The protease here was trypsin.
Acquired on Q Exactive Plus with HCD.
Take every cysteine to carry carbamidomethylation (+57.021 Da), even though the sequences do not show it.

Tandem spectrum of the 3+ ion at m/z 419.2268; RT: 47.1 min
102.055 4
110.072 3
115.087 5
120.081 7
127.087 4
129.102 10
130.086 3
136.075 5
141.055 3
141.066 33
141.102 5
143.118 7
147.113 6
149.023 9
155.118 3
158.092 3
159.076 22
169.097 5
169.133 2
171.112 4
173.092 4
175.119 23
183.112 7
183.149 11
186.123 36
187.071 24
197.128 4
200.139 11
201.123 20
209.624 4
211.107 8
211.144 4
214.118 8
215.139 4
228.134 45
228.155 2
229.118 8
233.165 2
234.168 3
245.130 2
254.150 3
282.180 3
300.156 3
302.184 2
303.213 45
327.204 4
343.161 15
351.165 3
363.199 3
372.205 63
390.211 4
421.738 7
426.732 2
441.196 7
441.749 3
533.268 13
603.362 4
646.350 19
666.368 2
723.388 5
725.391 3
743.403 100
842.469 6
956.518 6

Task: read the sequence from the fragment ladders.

A precursor at m/z 419.2268 with charge 3+ means a neutral mass of 1254.659 Da.

The y series is read from the C-terminus and starts from water plus a proton (19.018):
y1 175.119: +156.101 = R
y2 303.213: +128.094 = K
y4 533.268: +230.055 = tentatively D + D
y5 646.350: +113.082 = L/I
y6 743.403: +97.053 = P
y7 842.469: +99.066 = V
y8 956.518: +114.049 = N
From: last y ion; to: whole peptide (MH+); difference: 299.15 = a gap that could be L/I + W

b ions, from the N-terminus, starting at a proton (1.007):
b(n) 187.071: +186.064 = a gap that could be W, or A + D, or E + G
b(n) 300.156: +113.085 = L/I

These steps get as far as <gap 186.064>LNVPL<gap 230.055>KR, leaving the gaps open. Each L may be isoleucine.

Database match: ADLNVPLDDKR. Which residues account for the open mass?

186.064: AD, 186.064 by calculation
230.055: DD, 230.054 by calculation
Peptide mass: 1254.657 Da (calculated).

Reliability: 99%
Explained peaks:
mz,ion
158.092,y1-NH3
159.076,a2
169.133,internal-VP-CO
175.119,y1
183.149,internal-PL-CO
186.123,internal-NV-CO
187.071,b2
197.128,internal-VP
200.139,internal-LN-CO
201.123,internal-DL-CO
209.624,y3^2
211.144,internal-PL
214.118,internal-NV
228.134,internal-LN
229.118,internal-DL
300.156,b3
303.213,y2
327.204,internal-LNV
343.161,internal-DLN
363.199,y6-H2O^2
372.205,y6^2
421.738,y7^2
441.196,internal-PLDD
533.268,y4
646.350,y5
725.391,y6-H2O
743.403,y6
842.469,y7
956.518,y8